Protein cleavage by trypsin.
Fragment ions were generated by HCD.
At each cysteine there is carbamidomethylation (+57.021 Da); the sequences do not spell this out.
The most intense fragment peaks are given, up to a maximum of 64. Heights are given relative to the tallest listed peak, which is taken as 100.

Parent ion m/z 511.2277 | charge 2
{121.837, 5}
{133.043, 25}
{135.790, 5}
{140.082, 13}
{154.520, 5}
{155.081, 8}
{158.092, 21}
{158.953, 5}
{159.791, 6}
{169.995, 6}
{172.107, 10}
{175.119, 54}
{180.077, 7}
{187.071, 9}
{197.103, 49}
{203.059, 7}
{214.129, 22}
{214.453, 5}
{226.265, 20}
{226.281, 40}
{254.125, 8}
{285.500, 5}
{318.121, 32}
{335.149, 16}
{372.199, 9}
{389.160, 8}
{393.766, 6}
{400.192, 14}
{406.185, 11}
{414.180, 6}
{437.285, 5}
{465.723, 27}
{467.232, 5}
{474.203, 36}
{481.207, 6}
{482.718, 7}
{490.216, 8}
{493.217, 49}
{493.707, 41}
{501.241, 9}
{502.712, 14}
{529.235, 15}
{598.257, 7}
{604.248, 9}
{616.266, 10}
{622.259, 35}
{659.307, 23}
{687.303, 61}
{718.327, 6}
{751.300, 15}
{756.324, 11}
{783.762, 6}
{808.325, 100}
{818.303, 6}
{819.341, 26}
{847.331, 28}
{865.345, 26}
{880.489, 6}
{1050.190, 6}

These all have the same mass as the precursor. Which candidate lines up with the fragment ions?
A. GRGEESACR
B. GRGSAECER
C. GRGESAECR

Answer: A

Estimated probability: 99%
Fragment matches:
133.043: imm C(cam)
158.092: y1-NH3
175.119: y1
187.071: int GE
197.103: b2-NH3
214.129: b2
254.125: b3-NH3
318.121: y2-NH3
335.149: y2
372.199: a4
389.160: y3-NH3
400.192: b4
406.185: y3
474.203: y8-NH3++
482.718: y8++
493.217: y4
501.241: a5
502.712: precursor-NH3++
529.235: b5
598.257: b6-H2O
604.248: y5-H2O
616.266: b6
622.259: y5
659.307: a7
687.303: b7
751.300: y6
808.325: y7
819.341: a8
847.331: b8